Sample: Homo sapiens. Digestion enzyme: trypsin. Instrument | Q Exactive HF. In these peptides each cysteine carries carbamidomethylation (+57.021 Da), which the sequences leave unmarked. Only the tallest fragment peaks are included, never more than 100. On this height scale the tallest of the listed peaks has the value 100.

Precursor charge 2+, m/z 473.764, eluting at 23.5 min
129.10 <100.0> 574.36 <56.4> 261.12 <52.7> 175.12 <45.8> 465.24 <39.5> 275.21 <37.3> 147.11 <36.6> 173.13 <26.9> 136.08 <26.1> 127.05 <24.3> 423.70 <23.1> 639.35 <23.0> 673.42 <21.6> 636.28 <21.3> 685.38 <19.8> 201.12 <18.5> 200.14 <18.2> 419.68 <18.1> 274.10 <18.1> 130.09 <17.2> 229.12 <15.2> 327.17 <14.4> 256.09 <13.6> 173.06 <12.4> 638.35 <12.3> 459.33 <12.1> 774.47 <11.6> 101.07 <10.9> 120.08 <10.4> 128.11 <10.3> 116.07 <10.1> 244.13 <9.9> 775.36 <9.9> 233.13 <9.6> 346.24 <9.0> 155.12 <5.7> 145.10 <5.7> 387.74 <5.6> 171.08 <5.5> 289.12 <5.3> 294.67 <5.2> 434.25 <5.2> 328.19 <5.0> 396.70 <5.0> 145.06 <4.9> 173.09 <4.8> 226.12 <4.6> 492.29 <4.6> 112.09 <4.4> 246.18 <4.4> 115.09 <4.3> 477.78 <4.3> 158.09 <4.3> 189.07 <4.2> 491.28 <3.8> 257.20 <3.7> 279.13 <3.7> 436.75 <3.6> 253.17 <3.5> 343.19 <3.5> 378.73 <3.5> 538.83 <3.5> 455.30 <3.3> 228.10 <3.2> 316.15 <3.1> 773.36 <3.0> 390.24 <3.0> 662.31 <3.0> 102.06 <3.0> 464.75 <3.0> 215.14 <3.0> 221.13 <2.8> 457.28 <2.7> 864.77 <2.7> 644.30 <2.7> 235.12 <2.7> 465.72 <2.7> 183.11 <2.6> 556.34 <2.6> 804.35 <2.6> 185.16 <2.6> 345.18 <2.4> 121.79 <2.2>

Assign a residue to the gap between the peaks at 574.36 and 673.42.
The gap comes to 99.06. The residue that fits is valine (V), residue mass 99.07.

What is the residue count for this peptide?
Residues: 9.

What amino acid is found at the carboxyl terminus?
Lysine (K).

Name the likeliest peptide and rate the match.
GDTVDLAKK (near certain, 99%)

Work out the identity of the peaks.
147.11: y1 +K, 275.21: y2 +K, 346.24: y3 +A, 459.33: y4 +L, 574.36: y5 +D, 673.42: y6 +V, 774.47: y7 +T, 387.74: y7++, 173.06: b2 +GD, 274.10: b3 +T, 129.10: y1-H2O, 130.09: y1-NH3, 257.20: y2-H2O, 556.34: y5-H2O, 378.73: y7-H2O++, 256.09: b3-H2O, 145.06: a2, 316.15: internal-DTV, 328.19: internal-VDL